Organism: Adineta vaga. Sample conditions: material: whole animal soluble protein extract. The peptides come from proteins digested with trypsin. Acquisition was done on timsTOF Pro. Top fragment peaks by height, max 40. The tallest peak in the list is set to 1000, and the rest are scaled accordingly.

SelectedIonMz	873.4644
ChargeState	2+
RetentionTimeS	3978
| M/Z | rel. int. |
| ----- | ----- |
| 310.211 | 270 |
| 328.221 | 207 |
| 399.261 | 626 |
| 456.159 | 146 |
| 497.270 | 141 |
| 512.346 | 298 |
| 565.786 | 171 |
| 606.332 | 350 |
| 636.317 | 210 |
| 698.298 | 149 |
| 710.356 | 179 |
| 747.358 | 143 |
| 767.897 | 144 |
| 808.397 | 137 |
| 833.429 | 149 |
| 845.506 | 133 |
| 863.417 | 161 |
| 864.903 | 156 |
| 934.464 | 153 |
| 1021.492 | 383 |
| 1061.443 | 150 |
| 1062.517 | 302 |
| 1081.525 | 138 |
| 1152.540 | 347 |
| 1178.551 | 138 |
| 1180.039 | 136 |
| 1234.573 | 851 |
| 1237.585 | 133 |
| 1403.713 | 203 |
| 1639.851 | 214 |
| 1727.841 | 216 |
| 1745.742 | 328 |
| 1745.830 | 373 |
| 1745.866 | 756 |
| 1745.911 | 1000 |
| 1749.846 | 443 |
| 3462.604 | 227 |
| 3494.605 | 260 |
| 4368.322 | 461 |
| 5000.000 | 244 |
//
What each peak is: 310.211 is b3-18, 328.221 is b3, 399.261 is b4, 512.346 is b5, 606.332 is y5, 808.397 is y16-17^2+, 934.464 is y8, 1062.517 is y10, 1234.573 is y12, 1745.911 is precursor
Likeliest peptide: ITLAIGDGANDVSMIQK
Match confidence: 90%
Alternative assignments: nothing close
Modifications: none
Bonds covered: 6 of 16
Precursor neutral mass: 1744.914 Da
Order not fixed by the main ion series: I1-L3, G6-D7, G8-A9, N10-V12, S13-K17